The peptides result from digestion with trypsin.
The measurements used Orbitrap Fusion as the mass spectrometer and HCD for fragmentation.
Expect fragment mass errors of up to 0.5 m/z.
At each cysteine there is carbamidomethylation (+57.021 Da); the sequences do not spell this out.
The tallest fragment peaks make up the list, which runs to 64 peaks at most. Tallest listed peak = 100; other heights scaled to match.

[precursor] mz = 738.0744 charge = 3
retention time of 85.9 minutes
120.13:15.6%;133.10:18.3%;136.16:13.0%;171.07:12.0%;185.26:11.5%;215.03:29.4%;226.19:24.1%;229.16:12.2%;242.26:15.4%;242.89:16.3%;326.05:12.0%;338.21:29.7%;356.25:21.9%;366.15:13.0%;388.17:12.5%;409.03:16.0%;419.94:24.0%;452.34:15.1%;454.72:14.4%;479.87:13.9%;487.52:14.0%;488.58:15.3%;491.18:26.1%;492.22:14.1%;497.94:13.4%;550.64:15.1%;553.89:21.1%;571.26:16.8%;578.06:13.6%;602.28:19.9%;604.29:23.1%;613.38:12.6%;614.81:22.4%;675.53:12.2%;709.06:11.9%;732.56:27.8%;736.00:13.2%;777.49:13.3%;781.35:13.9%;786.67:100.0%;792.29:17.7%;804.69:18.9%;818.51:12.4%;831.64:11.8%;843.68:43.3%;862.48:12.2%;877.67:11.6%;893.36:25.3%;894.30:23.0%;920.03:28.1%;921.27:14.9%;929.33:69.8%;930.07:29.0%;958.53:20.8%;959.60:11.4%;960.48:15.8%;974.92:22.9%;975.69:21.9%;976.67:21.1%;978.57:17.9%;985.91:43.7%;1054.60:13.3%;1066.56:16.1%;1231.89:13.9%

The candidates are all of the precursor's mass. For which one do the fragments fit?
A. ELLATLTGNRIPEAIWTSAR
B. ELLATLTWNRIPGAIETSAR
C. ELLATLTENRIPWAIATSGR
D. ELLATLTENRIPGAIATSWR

C (ELLATLTENRIPWAIATSGR). Matches (b and y ions) = 8 for A, 9 for B, 17 for C and 12 for D.

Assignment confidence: 99%
Identified fragments:
786.67,y14++
929.33,y17++
985.91,y18++
338.21,b3-H2O or y7++
215.03,a2 or y2-NH3
491.18,y5
893.36,y16++
604.29,y6
614.81,y11++
356.25,b3
958.53,y9
571.26,b10++
479.87,y9++
736.00,y13++
675.53,y7
959.60,y9 iso1